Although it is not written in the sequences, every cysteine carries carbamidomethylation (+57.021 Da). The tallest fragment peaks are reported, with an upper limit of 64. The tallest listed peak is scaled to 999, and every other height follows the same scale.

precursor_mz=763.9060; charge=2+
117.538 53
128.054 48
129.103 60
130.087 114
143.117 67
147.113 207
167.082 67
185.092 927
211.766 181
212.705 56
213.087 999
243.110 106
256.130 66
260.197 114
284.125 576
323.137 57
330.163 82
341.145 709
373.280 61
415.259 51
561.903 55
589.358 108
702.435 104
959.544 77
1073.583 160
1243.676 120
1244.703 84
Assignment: (+26.02)-DAAGLNQELSELLK
Chance of being right: 0.90
Modified residues: an acetaldehyde adduct on the N-terminus
Monoisotopic mass: 1525.7988 Da
Error: -0.9 ppm
Backbone bonds with an ion: 10 of 13
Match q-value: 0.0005
Organism: Cupriavidus necator
Residues whose order the peaks leave open: D1-A2, Q7-E8, S10-E11
Fragment matches: 213.087 -> b2 | 185.092 -> a2 | 341.145 -> b4 | 284.125 -> b3 | 147.113 -> y1 | 1073.583 -> y9 | 1243.676 -> y11 | 130.087 -> y1-NH3 | 260.197 -> y2 | 589.358 -> y5 | 243.110 -> int NQ | 702.435 -> y6 | 330.163 -> int ELS | 959.544 -> y8 | 256.130 -> a3 | 373.280 -> y3 | 129.103 -> y1-H2O | 323.137 -> b4-H2O

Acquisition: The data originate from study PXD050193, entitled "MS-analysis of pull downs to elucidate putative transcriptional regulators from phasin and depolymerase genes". The sample was taken from Cupriavidus necator H16. The peptides result from digestion with trypsin. Instrument = Q Exactive HF. The peak lists were processed by MaxQuant, which moves fragments of known charge to their 1+ m/z.